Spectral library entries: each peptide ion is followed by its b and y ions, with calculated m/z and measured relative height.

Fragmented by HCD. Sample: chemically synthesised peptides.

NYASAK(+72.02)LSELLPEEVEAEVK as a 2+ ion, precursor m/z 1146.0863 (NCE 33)
MZ 147.11 INT 10 <y1>
MZ 246.18 INT 10 <y2>
MZ 278.11 INT 42 <b2>
MZ 349.15 INT 31 <b3>
MZ 375.22 INT 4 <y3>
MZ 436.18 INT 10 <b4>
MZ 446.26 INT 20 <y4>
MZ 507.22 INT 8 <b5>
MZ 575.29 INT 23 <b10++>
MZ 575.30 INT 23 <y5>
MZ 674.37 INT 11 <y6>
MZ 707.34 INT 13 <b6>
MZ 736.38 INT 4 <y13++>
MZ 803.41 INT 11 <y7>
MZ 820.42 INT 4 <b7>
MZ 932.46 INT 3 <y8>
MZ 1029.51 INT 100 <y9>
MZ 1036.49 INT 4 <b9>
MZ 1142.59 INT 29 <y10>
MZ 1255.68 INT 12 <y11>
MZ 1384.72 INT 4 <y12>
MZ 1471.75 INT 26 <y13>
MZ 1584.84 INT 16 <y14>
MZ 1784.95 INT 4 <y15>

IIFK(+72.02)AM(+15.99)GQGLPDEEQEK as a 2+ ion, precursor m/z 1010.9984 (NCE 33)
MZ 147.11 INT 6 <y1>
MZ 227.18 INT 27 <b2>
MZ 276.16 INT 5 <y2>
MZ 374.24 INT 3 <b3>
MZ 404.21 INT 10 <y3>
MZ 533.26 INT 10 <y4>
MZ 574.36 INT 6 <b4>
MZ 645.40 INT 6 <b5>
MZ 662.30 INT 20 <y5>
MZ 777.33 INT 4 <y6>
MZ 792.43 INT 4 <b6>
MZ 874.38 INT 100 <y7>
MZ 987.46 INT 7 <y8>
MZ 1034.53 INT 3 <b9>
MZ 1044.48 INT 30 <y9>
MZ 1229.56 INT 22 <y11>
MZ 1359.70 INT 5 <b12>
MZ 1376.60 INT 8 <y12>
MZ 1447.64 INT 13 <y13>

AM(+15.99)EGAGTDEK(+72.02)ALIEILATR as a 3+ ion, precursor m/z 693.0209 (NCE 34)
MZ 175.12 INT 24 <y1>
MZ 219.08 INT 11 <b2>
MZ 276.17 INT 13 <y2>
MZ 347.20 INT 36 <y3>
MZ 348.12 INT 6 <b3>
MZ 460.29 INT 42 <y4>
MZ 476.18 INT 9 <b5>
MZ 539.72 INT 13 <b10++>
MZ 573.37 INT 47 <y5>
MZ 575.24 INT 6 <b11++>
MZ 634.25 INT 7 <b7>
MZ 702.41 INT 100 <y6>
MZ 749.28 INT 11 <b8>
MZ 815.50 INT 79 <y7>
MZ 878.32 INT 12 <b9>
MZ 928.58 INT 53 <y8>
MZ 999.62 INT 49 <y9>
MZ 1078.44 INT 10 <b10>
MZ 1149.47 INT 18 <b11>
MZ 1199.74 INT 5 <y10>
MZ 1262.56 INT 7 <b12>

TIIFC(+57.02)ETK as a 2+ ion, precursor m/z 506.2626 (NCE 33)
MZ 147.11 INT 10 <y1>
MZ 215.14 INT 36 <b2>
MZ 248.16 INT 15 <y2>
MZ 328.22 INT 2 <b3>
MZ 342.65 INT 1 <y5++>
MZ 377.20 INT 8 <y3>
MZ 399.20 INT 1 <y6++>
MZ 537.23 INT 35 <y4>
MZ 684.30 INT 54 <y5>
MZ 797.39 INT 100 <y6>
MZ 910.47 INT 3 <y7>

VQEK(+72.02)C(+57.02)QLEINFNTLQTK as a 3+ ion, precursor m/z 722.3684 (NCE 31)
MZ 147.11 INT 57 <y1>
MZ 228.13 INT 100 <b2>
MZ 248.16 INT 31 <y2>
MZ 279.15 INT 1 <b4++>
MZ 357.18 INT 32 <b3>
MZ 376.22 INT 33 <y3>
MZ 479.74 INT 1 <b7++>
MZ 489.30 INT 28 <y4>
MZ 544.26 INT 3 <b8++>
MZ 557.29 INT 38 <b4>
MZ 590.35 INT 15 <y5>
MZ 600.80 INT 1 <b9++>
MZ 604.32 INT 3 <y10++>
MZ 704.39 INT 71 <y6>
MZ 717.32 INT 1 <b5>
MZ 804.91 INT 1 <y13++>
MZ 845.38 INT 2 <b6>
MZ 851.46 INT 49 <y7>
MZ 965.51 INT 62 <y8>
MZ 969.49 INT 3 <y15++>
MZ 1078.59 INT 37 <y9>
MZ 1207.63 INT 17 <y10>
MZ 1320.72 INT 2 <y11>
MZ 1448.77 INT 1 <y12>